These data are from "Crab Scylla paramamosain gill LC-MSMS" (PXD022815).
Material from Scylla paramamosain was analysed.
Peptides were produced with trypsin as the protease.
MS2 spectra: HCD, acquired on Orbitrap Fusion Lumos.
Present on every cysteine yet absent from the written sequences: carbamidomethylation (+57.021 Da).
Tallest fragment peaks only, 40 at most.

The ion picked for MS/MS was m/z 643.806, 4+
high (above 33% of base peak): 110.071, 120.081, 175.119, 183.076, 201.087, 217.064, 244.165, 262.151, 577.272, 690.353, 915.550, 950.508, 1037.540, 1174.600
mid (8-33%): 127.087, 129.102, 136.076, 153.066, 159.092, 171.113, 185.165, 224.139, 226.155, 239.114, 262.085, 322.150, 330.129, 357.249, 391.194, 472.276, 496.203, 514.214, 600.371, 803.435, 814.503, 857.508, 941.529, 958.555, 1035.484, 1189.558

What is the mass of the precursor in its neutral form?
In daltons, 2571.195, from (m/z − 1.00728) × 4.

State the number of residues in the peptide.
21 residues.

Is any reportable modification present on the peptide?
Yes. Mods: oxidation on M1.

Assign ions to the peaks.
110.071 Imm-H | 120.081 Imm-F | 159.092 Imm-W | 175.119 y1 | 239.114 internal HT | 262.085 b2 | 262.151 y2 | 391.194 y3 | 577.272 y4 | 690.353 y5 | 803.435 y6 | 950.508 y7 | 1037.540 y8 | 1174.600 y9

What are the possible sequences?
* M(ox)NPQHTVPTFNDHSFILWESR: secure, 99%